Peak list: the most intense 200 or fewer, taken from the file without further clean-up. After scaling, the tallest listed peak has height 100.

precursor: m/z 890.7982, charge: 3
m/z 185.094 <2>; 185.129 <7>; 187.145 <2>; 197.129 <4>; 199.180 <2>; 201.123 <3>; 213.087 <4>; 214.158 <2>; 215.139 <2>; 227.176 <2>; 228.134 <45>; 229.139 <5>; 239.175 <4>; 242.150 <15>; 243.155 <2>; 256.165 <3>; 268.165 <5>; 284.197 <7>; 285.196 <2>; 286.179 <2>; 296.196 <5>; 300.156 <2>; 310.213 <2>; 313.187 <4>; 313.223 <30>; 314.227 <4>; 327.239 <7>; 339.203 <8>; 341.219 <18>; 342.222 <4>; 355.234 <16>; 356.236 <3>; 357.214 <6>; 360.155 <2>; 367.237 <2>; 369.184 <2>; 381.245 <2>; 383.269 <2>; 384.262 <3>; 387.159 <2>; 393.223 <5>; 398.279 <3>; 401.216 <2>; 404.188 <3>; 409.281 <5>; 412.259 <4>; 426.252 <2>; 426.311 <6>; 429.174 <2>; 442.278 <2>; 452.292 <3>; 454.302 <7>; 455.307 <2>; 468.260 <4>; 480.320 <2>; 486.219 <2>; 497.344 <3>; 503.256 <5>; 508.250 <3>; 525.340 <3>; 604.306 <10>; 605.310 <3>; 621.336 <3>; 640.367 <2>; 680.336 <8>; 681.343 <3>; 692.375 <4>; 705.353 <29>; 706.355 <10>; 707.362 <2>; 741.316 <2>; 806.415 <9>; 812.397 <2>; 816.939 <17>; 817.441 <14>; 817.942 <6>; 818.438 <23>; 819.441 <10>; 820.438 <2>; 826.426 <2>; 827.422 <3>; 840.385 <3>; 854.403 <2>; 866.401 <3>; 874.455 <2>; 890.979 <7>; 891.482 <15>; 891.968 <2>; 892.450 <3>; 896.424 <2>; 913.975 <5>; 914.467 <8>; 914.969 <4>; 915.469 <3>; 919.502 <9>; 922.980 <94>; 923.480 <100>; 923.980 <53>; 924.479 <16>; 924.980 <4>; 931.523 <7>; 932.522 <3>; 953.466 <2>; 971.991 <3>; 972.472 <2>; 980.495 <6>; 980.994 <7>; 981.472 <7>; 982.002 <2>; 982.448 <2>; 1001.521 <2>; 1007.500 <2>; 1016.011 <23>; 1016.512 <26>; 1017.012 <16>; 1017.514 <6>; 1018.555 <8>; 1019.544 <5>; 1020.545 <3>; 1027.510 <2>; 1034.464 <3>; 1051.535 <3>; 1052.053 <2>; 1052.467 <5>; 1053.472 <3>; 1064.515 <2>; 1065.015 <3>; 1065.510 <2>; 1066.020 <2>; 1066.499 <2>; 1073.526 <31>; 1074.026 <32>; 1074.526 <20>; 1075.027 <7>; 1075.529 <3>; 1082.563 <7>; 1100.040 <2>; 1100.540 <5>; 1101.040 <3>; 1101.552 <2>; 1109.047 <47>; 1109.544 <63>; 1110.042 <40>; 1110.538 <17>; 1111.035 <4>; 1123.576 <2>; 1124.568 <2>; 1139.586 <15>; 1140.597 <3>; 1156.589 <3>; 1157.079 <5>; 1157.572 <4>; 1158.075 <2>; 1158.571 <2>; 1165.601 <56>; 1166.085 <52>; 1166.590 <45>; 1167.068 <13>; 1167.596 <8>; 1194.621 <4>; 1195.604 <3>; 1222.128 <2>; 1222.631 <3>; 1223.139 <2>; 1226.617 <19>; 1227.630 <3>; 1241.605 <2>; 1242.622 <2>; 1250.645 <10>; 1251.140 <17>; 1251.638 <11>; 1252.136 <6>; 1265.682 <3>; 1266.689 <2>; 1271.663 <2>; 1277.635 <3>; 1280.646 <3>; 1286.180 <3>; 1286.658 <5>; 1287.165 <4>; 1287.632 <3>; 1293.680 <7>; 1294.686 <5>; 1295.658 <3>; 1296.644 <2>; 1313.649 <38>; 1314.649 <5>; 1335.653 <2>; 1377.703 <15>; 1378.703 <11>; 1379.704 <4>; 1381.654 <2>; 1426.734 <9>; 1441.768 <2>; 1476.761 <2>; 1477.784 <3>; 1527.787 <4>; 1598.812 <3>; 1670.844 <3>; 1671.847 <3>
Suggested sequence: VAGLLADADPDRVPDFSLLTTVNDR [99%]
Modified residues: none
Theoretical neutral mass: 2669.3661 Da
Precursor error: +2.5 ppm
Explained intensity: 68%
Taxon: Frankia alni
Neutral mass: 2669.373 Da
Interpreted peaks: internal DP-CO 185.09, internal LA 185.13, internal LT-CO 187.15, internal VP 197.13, internal LL-CO 199.18, internal SL 201.12, internal DP 213.09, internal LT 215.14, internal LL 227.18, b(3) 228.13, b(3) iso1 229.14, internal AGL 242.15, internal AGL iso1 243.16, internal GLL 284.20, internal LAD 300.16, a(4) 313.22, a(4) iso1 314.23, b(4) 341.22, b(4) iso1 342.22, internal AGLL 355.23, internal AGLL iso1 356.24, internal PDF 360.16, y(3)-NH3 387.16, y(3) 404.19, a(5) 426.31, b(5) 454.30, b(5) iso1 455.31, internal PDRV 468.26, a(6) 497.34, y(4) 503.26, b(6) 525.34, y(5) 604.31, y(5) iso1 605.31, b(7) 640.37, internal PDRVPD 680.34, internal PDRVPD iso1 681.34, y(6) 705.35, y(6) iso1 706.36, y(6) iso2 707.36, y(14)++ 816.94, y(14)++ iso1 817.44, y(14)++ iso2 817.94, y(7) 818.44, y(7) iso1 819.44, y(7) iso2 820.44, b(9) 826.43, y(15)++ 874.46, y(16)-H2O++ 913.98, y(16)-NH3++ 914.47, y(16)-NH3++ iso1 914.97, y(16)-NH3++ iso2 915.47, y(16)++ 922.98, y(16)++ iso1 923.48, y(16)++ iso2 923.98, y(16)++ iso3 924.48, y(8) 931.52, y(8) iso1 932.52, y(17)++ 980.50, y(17)++ iso1 980.99, y(9)-NH3 1001.52, y(18)-NH3++ 1007.50, y(18)++ 1016.01, y(18)++ iso1 1016.51, y(18)++ iso2 1017.01, y(18)++ iso3 1017.51, y(9) 1018.56, y(19)-H2O++ 1064.52, y(19)-H2O++ iso1 1065.02, y(19)-H2O++ iso2 1065.51, y(19)-H2O++ iso3 1066.02, y(19)++ 1073.53, y(19)++ iso1 1074.03, y(19)++ iso2 1074.53, y(19)++ iso3 1075.03, y(20)-H2O++ 1100.04, y(20)-NH3++ 1100.54, y(20)-NH3++ iso1 1101.04, y(20)++ 1109.05, y(20)++ iso1 1109.54, y(20)++ iso2 1110.04, y(20)++ iso3 1110.54, y(21)-H2O++ 1156.59, y(21)-NH3++ 1157.08, y(21)-NH3++ iso1 1157.57, y(21)-NH3++ iso2 1158.08, y(21)-NH3++ iso3 1158.57, b(12) 1194.62, y(22)++ 1222.13, y(22)++ iso1 1222.63, y(22)++ iso2 1223.14, y(23)++ 1250.65, y(23)++ iso1 1251.14, y(23)++ iso2 1251.64, y(23)++ iso3 1252.14, a(13) 1265.68, a(13) iso1 1266.69, y(24)-NH3++ 1277.64, y(11) 1280.65, b(13) 1293.68, b(13) iso1 1294.69, y(12) 1377.70, y(12) iso1 1378.70, y(12) iso2 1379.70, y(13) 1476.76

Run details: Derived from Frankia alni ACN14a. Recorded for this sample: strain: ACN14a. Protein digestion was performed with trypsin. Instrument used: Q Exactive.